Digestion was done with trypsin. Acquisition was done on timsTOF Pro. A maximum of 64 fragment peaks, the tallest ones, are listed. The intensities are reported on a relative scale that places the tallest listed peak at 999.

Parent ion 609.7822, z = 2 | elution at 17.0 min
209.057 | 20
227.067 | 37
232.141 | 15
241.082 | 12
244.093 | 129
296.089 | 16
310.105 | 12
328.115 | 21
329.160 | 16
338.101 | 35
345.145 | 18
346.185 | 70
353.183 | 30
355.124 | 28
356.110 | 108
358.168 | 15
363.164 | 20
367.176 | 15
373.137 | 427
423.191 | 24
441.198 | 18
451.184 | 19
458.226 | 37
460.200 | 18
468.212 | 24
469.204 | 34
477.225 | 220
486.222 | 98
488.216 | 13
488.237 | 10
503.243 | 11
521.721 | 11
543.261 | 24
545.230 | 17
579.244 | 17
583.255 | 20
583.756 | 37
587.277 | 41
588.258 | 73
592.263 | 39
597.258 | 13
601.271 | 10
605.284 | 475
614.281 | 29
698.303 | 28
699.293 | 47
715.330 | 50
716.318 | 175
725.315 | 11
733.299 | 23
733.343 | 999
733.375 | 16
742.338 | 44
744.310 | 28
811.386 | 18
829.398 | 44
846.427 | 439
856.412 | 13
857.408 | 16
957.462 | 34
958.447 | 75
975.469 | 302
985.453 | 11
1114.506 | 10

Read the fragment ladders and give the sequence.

From precursor m/z 609.7822 and charge 2+, the neutral mass comes to 1217.550 Da.

In the y series, reading runs from the C-terminus and begins at water plus a proton (19.018):
y2 232.141: +213.123 = possibly G + R, or N + V (order not shown)
y3 346.185: +114.044 = N
y4 477.225: +131.040 = M
y5 605.284: +128.059 = Q
y6 733.343: +128.059 = Q
y7 846.427: +113.084 = L/I
y8 975.469: +129.042 = E
Intact peptide (MH+) less the final y ion: 243.09 = possibly D + Q, or E + N, or G + W (order not shown)

The b series goes from the N-terminus, and its starting value is a proton (1.007):
b2 244.093: +243.086 = possibly D + Q, or E + N, or G + W (order not shown)
b3 373.137: +129.044 = E
b4 486.222: +113.085 = L/I
b5 614.281: +128.059 = Q
b6 742.338: +128.057 = Q

Reading, N- to C-terminus: [243.086]ELQQMN[213.123] (unresolved stretches are given as masses). Mass does not tell L from I, so L stands for either.

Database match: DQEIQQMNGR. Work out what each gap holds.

243.086 = DQ (calculated 243.086)
213.123 = GR (calculated 213.123)
Calculated mass 1217.546 Da; observed 1217.550 Da.

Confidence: 0.99
Explained peaks: [(232.14, "y2"), (346.19, "y3"), (477.23, "y4"), (605.28, "y5"), (733.34, "y6"), (367.18, "y6^2"), (846.43, "y7"), (975.47, "y8"), (488.24, "y8^2"), (244.09, "b2"), (373.14, "b3"), (486.22, "b4"), (614.28, "b5"), (742.34, "b6"), (329.16, "y3-17"), (460.20, "y4-17"), (588.26, "y5-17"), (716.32, "y6-17"), (829.40, "y7-17"), (957.46, "y8-18"), (958.45, "y8-17"), (543.26, "y9-18^2"), (227.07, "b2-17"), (355.12, "b3-18"), (356.11, "b3-17"), (468.21, "b4-18"), (597.26, "b5-17"), (725.32, "b6-17"), (345.15, "a3"), (458.23, "a4"), (601.27, "prec-17^2")]